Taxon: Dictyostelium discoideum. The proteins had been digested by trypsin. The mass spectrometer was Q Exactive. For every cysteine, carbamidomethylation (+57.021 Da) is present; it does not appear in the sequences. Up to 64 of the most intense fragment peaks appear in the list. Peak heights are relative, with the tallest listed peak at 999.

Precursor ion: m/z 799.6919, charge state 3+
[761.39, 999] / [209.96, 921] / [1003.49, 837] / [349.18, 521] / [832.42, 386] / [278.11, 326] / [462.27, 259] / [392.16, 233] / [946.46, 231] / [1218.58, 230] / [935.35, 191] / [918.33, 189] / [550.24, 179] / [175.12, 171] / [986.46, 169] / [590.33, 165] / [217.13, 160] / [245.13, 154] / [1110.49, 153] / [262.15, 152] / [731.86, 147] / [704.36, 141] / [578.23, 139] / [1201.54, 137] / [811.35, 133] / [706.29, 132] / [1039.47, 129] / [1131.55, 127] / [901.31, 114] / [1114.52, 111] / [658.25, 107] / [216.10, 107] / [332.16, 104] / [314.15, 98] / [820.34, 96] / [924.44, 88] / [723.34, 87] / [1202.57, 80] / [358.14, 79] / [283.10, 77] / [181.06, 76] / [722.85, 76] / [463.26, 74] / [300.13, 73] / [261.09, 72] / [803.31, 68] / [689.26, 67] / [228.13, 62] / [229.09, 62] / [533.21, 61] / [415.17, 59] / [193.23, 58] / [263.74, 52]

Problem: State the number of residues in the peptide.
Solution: Residues: 21.

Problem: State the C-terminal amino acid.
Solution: R, that is, arginine.

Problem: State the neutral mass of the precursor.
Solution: With 1.00728 as the proton mass, (m/z − 1.00728) × 3 = 2396.054 Da.

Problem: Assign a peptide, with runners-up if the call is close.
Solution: YNNWQNDPFSQGNAGNQISSR, 99%

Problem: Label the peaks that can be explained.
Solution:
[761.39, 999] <y7> / [209.96, 921] <none> / [1003.49, 837] <y10> / [349.18, 521] <y3> / [832.42, 386] <y8> / [278.11, 326] <b2> / [462.27, 259] <y4> / [392.16, 233] <b3> / [946.46, 231] <y9> / [1218.58, 230] <y12> / [935.35, 191] <b7> / [918.33, 189] <b7-17> / [550.24, 179] <a4> / [175.12, 171] <y1> / [986.46, 169] <y10-17> / [590.33, 165] <y5> / [217.13, 160] <none> / [245.13, 154] <y2-17> / [1110.49, 153] <none> / [262.15, 152] <y2> / [731.86, 147] <y14^2> / [704.36, 141] <y6> / [578.23, 139] <b4> / [1201.54, 137] <y12-17> / [811.35, 133] <none> / [706.29, 132] <b5> / [1039.47, 129] <none> / [1131.55, 127] <y11> / [901.31, 114] <none> / [1114.52, 111] <y11-17> / [658.25, 107] <none> / [216.10, 107] <SQ internal> / [332.16, 104] <y3-17> / [314.15, 98] <none> / [820.34, 96] <b6> / [924.44, 88] <none> / [723.34, 87] <y14-17^2> / [1202.57, 80] <none> / [358.14, 79] <QND internal> / [283.10, 77] <none> / [181.06, 76] <none> / [722.85, 76] <y14-18^2> / [463.26, 74] <none> / [300.13, 73] <QGN internal> / [261.09, 72] <b2-17> / [803.31, 68] <b6-17> / [689.26, 67] <b5-17> / [228.13, 62] <none> / [229.09, 62] <NN internal> / [533.21, 61] <none> / [415.17, 59] <NNW internal> / [193.23, 58] <none> / [263.74, 52] <none>

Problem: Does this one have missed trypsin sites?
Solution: Count: 0.

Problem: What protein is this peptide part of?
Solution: Phospholipase B-like protein A (plbA, Q550U9), residues 455 to 475.

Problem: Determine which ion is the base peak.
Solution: m/z 761.39, ion y7, the last 7 residues (GNQISSR), charge 1+.